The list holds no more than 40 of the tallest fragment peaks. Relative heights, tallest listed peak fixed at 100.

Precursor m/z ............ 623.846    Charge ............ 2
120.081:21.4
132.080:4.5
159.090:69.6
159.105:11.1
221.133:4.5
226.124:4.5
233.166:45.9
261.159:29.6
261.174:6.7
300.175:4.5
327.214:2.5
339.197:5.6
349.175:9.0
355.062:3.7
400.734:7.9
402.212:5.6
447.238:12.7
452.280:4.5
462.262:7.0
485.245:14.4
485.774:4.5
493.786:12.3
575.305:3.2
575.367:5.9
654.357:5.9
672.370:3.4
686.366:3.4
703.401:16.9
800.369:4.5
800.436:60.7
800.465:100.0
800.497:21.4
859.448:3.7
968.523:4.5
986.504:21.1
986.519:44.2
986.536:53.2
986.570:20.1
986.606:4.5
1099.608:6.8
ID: FLWPQLLSDK (confidence 99%)
Modified residues: none
Elemental formula: C61H91N13O15
Intensity explained: 58%
Bond coverage: 6 of 9
Precursor neutral mass: 1245.677 Da
Order taken from the database: Q5-L6, S8-K10
Fragment annotation: y7 = 800.465, imm. W = 159.090, y8 = 986.536, a2 = 233.166, b2 = 261.159, imm. F = 120.081, y6 = 703.401, b3 = 447.238, y3 = 349.175, y7^2 = 400.734, y4 = 462.262, y9 = 1099.608, b5-H2O = 654.357, b8-NH3 = 968.523, y6-NH3 = 686.366

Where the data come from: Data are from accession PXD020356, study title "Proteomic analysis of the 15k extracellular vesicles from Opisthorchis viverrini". Taxon: Opisthorchis viverrini. The study characterises the proteome of the larger extracellular vesicles (microvesicles pelleting at 15,000 g) released by the liver fluke Opisthorchis viverrini. Vesicles were split into surface-exposed peptides, luminal cargo and membrane-associated proteins, and each fraction was analysed by LC-MS/MS. Sample details: material: extracellular vesicles pelleting at 15,000 g (microvesicles); extract: EV cargo (luminal) proteins. Protein cleavage by trypsin. The experiment used TripleTOF 6600 as its mass spectrometer.